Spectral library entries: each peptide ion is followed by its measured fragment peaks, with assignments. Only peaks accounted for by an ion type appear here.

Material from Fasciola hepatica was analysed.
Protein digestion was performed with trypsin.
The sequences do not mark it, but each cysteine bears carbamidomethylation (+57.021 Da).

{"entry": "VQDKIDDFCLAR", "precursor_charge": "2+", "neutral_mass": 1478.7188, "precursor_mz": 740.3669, "mz": [228.131, 244.131, 343.156, 359.243, 372.188, 471.253, 496.241, 584.329, 626.801, 666.342, 699.367, 781.371, 814.393, 896.398, 1009.494, 1137.594, 1252.612, 1362.621], "height": [17, 20, 24, 8, 8, 16, 14, 32, 25, 48, 24, 32, 37, 96, 100, 43, 64, 40], "label": ["b2+", "internal DK", "b3+", "y3+", "internal QDK", "b4+", "y8-H2O++", "b5+", "y10++", "y5+", "b6+", "y6+", "b7+", "y7+", "y8+", "y9+", "y10+", "y11-H2O+"]}
Conf.: 99%

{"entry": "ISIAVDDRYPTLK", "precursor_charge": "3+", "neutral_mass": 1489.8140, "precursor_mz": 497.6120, "mz": [201.121, 260.191, 314.203, 446.745, 777.447, 892.473, 1007.513, 1106.588, 1177.623, 1231.611, 1290.677, 1377.748], "height": [8, 4, 5, 11, 4, 4, 9, 9, 9, 5, 39, 100], "label": ["b2+", "y2+", "b3+", "y7++", "y6+", "y7+", "y8+", "y9+", "y10+", "b11+", "y11+", "y12+"]}
Conf.: 99%

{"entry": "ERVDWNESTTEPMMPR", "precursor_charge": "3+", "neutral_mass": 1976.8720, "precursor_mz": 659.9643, "mz": [229.100, 272.172, 403.210, 431.205, 456.201, 465.203, 500.247, 534.256, 550.241, 601.260, 631.297, 686.335, 760.349, 800.376, 861.387, 912.392, 929.416, 1016.424, 1049.489, 1100.462, 1117.500, 1178.516, 1200.518, 1329.568, 1347.591], "height": [3, 16, 5, 3, 3, 6, 9, 9, 4, 6, 100, 9, 18, 14, 23, 4, 22, 11, 10, 7, 6, 5, 4, 13, 9], "label": ["internal PM", "y2+", "y3+", "y7++", "b7-H2O++", "b7++", "b4+", "y4+", "b9-H2O++", "b10-NH3++", "y5+", "b5+", "y6+", "b6+", "y7+", "b7-NH3+", "b7+", "b8+", "y9+", "b9-NH3+", "b9+", "y10+", "b10-H2O+", "b11-H2O+", "b11+"]}
Conf.: 99%

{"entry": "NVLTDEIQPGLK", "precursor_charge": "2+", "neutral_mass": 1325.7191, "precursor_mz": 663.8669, "mz": [147.113, 186.125, 268.165, 309.193, 327.203, 414.266, 428.246, 525.267, 655.410, 784.462, 899.491, 982.523, 1000.527, 1113.623, 1326.725], "height": [9, 53, 9, 10, 27, 56, 21, 10, 28, 15, 32, 12, 32, 100, 61], "label": ["y1+", "a2+", "internal PGL", "b3-H2O+", "b3+", "y4+", "b4+", "b5-H2O+", "y6+", "y7+", "y8+", "y9-H2O+", "y9+", "y10+", "p+"]}
Conf.: 99%

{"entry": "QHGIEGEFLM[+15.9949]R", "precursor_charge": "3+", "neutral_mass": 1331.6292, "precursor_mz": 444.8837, "mz": [120.081, 175.120, 258.157, 306.119, 322.153, 418.215, 435.238, 449.699, 548.241, 565.277, 582.305, 605.275, 622.302, 693.335, 704.376, 723.340, 733.321, 734.314, 751.332, 768.356, 898.422, 1332.628], "height": [16, 8, 7, 8, 47, 10, 92, 10, 14, 18, 100, 9, 10, 8, 12, 8, 13, 22, 33, 13, 10, 23], "label": ["immonium F", "y1+", "y2-CH4SO+", "b3-NH3+", "y2+", "b4-H2O+", "y3+", "b8++", "b5-NH3+", "b5+", "y4+", "b6-NH3+", "b6+", "y5-H2O+", "y6-CH4SO+", "a7+", "b7-H2O+", "b7-NH3+", "b7+", "y6+", "b8+", "p+"]}
Conf.: 99%